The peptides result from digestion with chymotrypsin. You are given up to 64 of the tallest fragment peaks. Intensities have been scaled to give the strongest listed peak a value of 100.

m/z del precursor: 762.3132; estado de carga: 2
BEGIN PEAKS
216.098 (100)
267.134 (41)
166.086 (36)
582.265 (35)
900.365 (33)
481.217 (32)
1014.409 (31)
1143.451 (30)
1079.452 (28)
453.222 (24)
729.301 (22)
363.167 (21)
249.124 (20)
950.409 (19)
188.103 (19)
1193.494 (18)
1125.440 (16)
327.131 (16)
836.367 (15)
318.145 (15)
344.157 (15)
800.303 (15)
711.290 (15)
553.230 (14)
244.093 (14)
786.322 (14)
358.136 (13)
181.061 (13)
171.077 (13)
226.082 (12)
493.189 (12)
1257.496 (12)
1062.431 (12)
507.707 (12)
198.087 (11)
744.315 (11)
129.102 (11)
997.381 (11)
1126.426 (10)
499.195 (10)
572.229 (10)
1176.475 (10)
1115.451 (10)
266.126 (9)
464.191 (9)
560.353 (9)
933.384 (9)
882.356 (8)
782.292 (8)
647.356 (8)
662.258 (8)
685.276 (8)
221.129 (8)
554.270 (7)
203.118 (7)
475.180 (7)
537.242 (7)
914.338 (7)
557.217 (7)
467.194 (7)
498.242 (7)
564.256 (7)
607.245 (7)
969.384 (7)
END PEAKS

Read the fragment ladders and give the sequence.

The 2+ precursor ion, m/z 762.3132, has neutral mass 1522.612 Da.

Take a proton (1.007) as the start and read the b series from the N-terminus:
b2 216.098: +215.091 = maybe N + T, or Q + S; order not shown
b3 344.157: +128.059 = Q
b4 481.217: +137.060 = H
b5 582.265: +101.048 = T
b6 729.301: +147.036 = M(+15.99)
b7 786.322: +57.021 = G
b8 900.365: +114.043 = N
b9 1014.409: +114.044 = N
b10 1143.451: +129.042 = E
b11 1257.496: +114.045 = N
The last b ion falls 248.11 short of MH+ minus water, which corresponds to maybe F + T; order not shown

Reading, N- to C-terminus: [gap 215.091]QHTM(ox)GNNEN[gap 248.11] (unresolved stretches are given as masses).

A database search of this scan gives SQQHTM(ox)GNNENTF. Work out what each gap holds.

- SQ: calculated 215.091, observed 215.091
- TF: calculated 248.116, observed 248.11
The whole peptide comes to 1522.611 Da, against 1522.612 measured.

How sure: very high
Ions assigned:
b2: 216.098
y2: 267.134
y1: 166.086
b5: 582.265
b8: 900.365
b4: 481.217
b9: 1014.409
b10: 1143.451
b10-CH4SO: 1079.452
a4: 453.222
b6: 729.301
y3-H2O: 363.167
y2-H2O: 249.124
b9-CH4SO: 950.409
a2: 188.103
b11-CH4SO: 1193.494
b10-H2O: 1125.440
b3-NH3: 327.131
b8-CH4SO: 836.367
b3: 344.157
b6-H2O: 711.290
int. NE: 244.093
b7: 786.322
int. NNE: 358.136
int. NE-H2O: 226.082
y4-NH3: 493.189
b11: 1257.496
b9²⁺: 507.707
b2-H2O: 198.087
b9-NH3: 997.381
b10-NH3: 1126.426
b9-NH3²⁺: 499.195
b10²⁺: 572.229
a10: 1115.451
int. QH: 266.126
b4-NH3: 464.191
b8-H2O: 882.356
a5: 554.270
b5-H2O: 564.256